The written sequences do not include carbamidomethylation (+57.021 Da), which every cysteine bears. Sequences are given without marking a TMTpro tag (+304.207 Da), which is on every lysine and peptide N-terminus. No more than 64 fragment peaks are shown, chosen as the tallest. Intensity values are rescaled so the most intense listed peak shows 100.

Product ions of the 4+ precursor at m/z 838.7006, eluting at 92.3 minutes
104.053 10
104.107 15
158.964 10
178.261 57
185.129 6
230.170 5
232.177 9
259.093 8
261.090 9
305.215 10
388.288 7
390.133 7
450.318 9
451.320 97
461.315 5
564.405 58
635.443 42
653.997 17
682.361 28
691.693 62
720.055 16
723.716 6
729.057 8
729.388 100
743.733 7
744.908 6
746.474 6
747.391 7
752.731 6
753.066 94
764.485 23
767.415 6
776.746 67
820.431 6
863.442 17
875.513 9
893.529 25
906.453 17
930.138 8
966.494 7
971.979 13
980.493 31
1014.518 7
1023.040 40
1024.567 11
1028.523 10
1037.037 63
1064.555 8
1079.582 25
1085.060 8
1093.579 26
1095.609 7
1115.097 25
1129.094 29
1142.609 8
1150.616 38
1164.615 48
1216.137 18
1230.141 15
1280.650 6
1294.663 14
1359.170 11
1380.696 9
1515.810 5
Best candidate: RPECFGPALRGEGGNGLLAAMEEAIK
Assignment confidence: fairly confident
PTMs: only the fixed ones
Formula: C133[13C]14H241N37[15N]4O43S2
Cleavages seen: 12 of 25
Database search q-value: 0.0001
Species: Mus musculus
Precursor neutral mass: 3350.773 Da
Stretches of unproven order: P2-R10, G11-G16
Peak identities:
- 729.388: b18+++
- 451.320: y1
- 753.066: b19+++
- 776.746: b20+++
- 1037.037: b17++
- 691.693: b17+++
- 564.405: y2
- 1164.615: b20++
- 635.443: y3
- 980.493: b16++
- 1129.094: b19++
- 1093.579: b18++
- 893.529: y5
- 764.485: y4
- 653.997: b16+++
- 906.453: b23+++
- 863.442: b22+++
- 1230.141: b21++
- 1294.663: b22++
- 971.979: b16-NH3++
- 1359.170: b23++
- 1024.567: y6
- 104.053: Imm-M
- 305.215: intact tag
- 1028.523: b17-NH3++
- 261.090: int ME
- 875.513: y5-H2O
- 1085.060: b18-NH3++
- 930.138: b24+++
- 259.093: int EE
- 1142.609: y20-NH3++
- 390.133: int MEE
- 1095.609: y7
- 746.474: y4-H2O
- 744.908: b10++
- 185.129: int AL
- 820.431: b21+++
- 461.315: b1

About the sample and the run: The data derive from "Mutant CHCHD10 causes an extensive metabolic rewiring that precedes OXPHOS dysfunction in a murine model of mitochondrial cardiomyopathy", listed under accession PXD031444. Sample species: Mus musculus. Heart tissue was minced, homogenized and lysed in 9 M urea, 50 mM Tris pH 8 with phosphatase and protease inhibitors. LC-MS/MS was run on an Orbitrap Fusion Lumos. Experimental condition: material: heart. The sample was digested using trypsin. Spectra from Orbitrap Fusion Lumos, fragmentation method HCD.